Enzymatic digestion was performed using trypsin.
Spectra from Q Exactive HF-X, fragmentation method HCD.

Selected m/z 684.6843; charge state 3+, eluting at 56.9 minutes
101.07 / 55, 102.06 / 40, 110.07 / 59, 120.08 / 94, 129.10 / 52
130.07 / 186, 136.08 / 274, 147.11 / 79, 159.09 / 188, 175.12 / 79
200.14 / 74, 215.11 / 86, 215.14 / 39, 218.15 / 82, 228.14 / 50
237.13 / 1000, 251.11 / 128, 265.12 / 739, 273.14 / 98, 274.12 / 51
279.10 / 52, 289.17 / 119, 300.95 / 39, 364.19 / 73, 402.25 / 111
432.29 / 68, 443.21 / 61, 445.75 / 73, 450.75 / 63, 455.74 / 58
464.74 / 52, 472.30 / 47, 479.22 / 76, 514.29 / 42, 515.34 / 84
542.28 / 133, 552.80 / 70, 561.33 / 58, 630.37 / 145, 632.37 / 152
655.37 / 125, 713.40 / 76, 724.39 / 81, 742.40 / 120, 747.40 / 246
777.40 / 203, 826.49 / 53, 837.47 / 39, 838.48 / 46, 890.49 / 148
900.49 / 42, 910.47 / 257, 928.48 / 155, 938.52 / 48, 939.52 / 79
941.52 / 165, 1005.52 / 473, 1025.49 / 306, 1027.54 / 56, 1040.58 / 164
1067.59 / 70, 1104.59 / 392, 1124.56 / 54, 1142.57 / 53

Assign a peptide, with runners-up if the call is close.
TGFHVISWVDYDAETLAK 99%

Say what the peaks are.
147.11 y1
218.15 y2
432.29 y4
561.33 y5
632.37 y6
747.40 y7
910.47 y8
455.74 y8 2+
1025.49 y9
1124.56 y10
443.21 b4
542.28 b5
655.37 b6
742.40 b7
928.48 b8
464.74 b8 2+
1142.57 b10
129.10 y1-H2O
200.14 y2-H2O
724.39 b7-H2O
514.29 a5
900.49 a8
102.06 immonium E
110.07 immonium H
120.08 immonium F
136.08 immonium Y
159.09 immonium W
Looks chimeric with: TYVDLM[Oxidation]DLLNR (2+, m/z 684.85): y1 175.12, b2 265.12, y2 289.17, b3 364.19, y3 402.25, b4 479.22, y4 515.34, y5 630.37, y6 777.40, y7 890.49, y8 1005.52, y9 1104.59